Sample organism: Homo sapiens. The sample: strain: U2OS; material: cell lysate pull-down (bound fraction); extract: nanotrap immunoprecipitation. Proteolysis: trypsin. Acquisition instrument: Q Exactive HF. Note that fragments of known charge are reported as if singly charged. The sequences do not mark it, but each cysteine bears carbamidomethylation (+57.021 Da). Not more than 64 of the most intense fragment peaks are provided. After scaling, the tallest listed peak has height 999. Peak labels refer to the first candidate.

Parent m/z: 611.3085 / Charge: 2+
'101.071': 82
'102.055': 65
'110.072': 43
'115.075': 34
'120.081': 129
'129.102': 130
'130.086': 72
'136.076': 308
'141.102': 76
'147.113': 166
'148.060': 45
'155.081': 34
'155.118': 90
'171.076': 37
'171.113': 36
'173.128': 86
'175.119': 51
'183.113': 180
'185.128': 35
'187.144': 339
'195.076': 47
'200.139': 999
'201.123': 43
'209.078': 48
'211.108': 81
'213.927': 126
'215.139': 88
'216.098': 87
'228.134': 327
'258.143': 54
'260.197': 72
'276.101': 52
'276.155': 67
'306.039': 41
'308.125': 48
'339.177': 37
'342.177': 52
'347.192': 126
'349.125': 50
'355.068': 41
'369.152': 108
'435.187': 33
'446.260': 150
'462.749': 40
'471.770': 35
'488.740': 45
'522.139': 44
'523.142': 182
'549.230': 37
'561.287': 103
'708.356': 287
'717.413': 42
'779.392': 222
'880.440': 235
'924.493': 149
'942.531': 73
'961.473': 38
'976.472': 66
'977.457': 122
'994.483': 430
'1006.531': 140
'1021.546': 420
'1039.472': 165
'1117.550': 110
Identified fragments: 147.113 y1 | 276.155 y2 | 347.192 y3 | 446.260 y4 | 561.287 y5 | 708.356 y6 | 779.392 y7 | 880.440 y8 | 994.483 y9 | 228.134 b2 | 342.177 b3 | 129.102 y1-18 | 130.086 y1-17 | 258.143 y2-18 | 976.472 y9-18 | 977.457 y9-17 | 488.740 y9-18(2+) | 211.108 b2-17 | 200.139 a2 | 171.113 internal-VA | 216.098 internal-NT | 435.187 internal-TAFD | 102.055 imm E | 120.081 imm F
Potential peptides:
1. NLNTAFDVAEK | confident, 99%
Modified residues: none
Elemental formula: C53H84N14O19
Share of listed intensity explained: 52%
Backbone bonds with an ion: 9 of 10
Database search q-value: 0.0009
Order not fixed by the main ion series: N1-L2